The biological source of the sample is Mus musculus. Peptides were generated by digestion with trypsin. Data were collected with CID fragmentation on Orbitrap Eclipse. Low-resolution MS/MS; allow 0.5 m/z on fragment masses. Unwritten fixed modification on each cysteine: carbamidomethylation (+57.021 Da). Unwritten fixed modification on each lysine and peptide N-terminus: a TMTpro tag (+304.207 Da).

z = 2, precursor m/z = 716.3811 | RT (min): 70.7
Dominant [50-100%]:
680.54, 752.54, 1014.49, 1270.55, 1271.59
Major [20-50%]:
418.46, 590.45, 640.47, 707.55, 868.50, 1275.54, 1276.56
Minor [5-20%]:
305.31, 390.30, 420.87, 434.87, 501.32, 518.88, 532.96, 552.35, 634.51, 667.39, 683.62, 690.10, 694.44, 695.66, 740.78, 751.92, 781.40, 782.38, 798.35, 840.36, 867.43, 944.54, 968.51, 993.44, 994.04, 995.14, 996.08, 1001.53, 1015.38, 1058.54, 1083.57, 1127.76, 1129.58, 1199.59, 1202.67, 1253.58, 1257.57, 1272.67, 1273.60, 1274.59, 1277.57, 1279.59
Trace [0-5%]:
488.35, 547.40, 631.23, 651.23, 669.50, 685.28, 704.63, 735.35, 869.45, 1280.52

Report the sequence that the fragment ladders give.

With a charge of 2+, the precursor at m/z 716.3811 amounts to 1430.748 Da as a neutral molecule.

y ladder as read from the C-terminus, with water plus a proton (19.018) as the base:
y(n) 488.35: +469.33 = a gap that this step does not resolve
y(n) 651.23: +162.88 = Y
y(n) 752.54: +101.31 = T
y(n) 867.43: +114.89 = D
y(n) 1014.49: +147.06 = F
From the last y ion to the whole peptide (MH+): 417.26 = L/I with the terminal +304.21

The b ladder begins at 1.007 (a proton) and is read from the N-terminus:
b1 418.46: +417.45 = L/I with the terminal +304.21
b3 680.54: +262.08 = tentatively D + F, or D + M(+15.99), or M + M, or V + Y, order unknown
b4 781.40: +100.86 = T
b5 944.54: +163.14 = Y
b6 1001.53: +56.99 = G
b7 1058.54: +57.01 = G
b8 1129.58: +71.04 = A
b9 1257.57: +127.99 = Q
MH+ - H2O - last b ion: 156.17 = R

The sequence assigned to this spectrum is IFDTYGGAQR, and its computed mass is 1430.748 Da. The steps do not tell L from I, so the letters chosen there are not shown by the ladders.

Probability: 0.99
Fragment ions: 752.54 (y7), 680.54 (b3), 1014.49 (y9), 418.46 (b1), 707.55 (p-18^2), 390.30 (a1), 1129.58 (b8), 867.43 (y8), 1257.57 (b9), 944.54 (b5), 781.40 (b4), 1058.54 (b7), 1001.53 (b6), 1015.38 (y9 isotope), 547.40 (b2-18), 651.23 (y6), 735.35 (y7-17), 488.35 (y5)